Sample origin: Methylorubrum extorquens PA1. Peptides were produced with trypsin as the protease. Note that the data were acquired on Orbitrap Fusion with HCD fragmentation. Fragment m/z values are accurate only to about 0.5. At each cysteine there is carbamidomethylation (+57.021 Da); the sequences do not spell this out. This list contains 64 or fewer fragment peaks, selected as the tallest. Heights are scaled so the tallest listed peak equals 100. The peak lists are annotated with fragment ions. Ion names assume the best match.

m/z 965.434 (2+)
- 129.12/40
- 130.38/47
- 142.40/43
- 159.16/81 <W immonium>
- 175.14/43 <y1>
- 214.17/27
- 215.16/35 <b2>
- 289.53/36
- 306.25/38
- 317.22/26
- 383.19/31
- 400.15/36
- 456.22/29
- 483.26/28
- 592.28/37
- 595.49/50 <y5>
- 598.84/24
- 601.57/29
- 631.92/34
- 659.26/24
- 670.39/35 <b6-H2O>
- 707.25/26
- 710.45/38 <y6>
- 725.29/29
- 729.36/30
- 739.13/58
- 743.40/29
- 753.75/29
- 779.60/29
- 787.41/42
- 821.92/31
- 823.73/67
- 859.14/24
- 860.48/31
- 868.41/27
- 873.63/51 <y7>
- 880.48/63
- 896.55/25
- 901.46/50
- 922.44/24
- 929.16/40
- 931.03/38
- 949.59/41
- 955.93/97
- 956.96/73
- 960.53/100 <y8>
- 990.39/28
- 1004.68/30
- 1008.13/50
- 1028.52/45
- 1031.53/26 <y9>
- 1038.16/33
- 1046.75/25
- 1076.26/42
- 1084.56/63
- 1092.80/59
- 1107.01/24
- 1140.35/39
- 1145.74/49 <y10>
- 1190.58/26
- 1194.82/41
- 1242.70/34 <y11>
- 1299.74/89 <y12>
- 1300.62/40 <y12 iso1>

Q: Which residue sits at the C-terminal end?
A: Arginine (R)

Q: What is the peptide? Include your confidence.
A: ITWDDGPNASYDTTAFR [0.99]

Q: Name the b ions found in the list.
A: b2.

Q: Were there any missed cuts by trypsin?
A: The peptide contains none.

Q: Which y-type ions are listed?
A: y1, y5, y6, y7, y8, y9, y10, y11 and y12.

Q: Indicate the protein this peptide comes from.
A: Xanthine dehydrogenase family protein molybdopterin-binding subunit (KEC54_26000, A0AAX3WDQ1), residues 321 to 337; number of other genes with the same peptide: 2.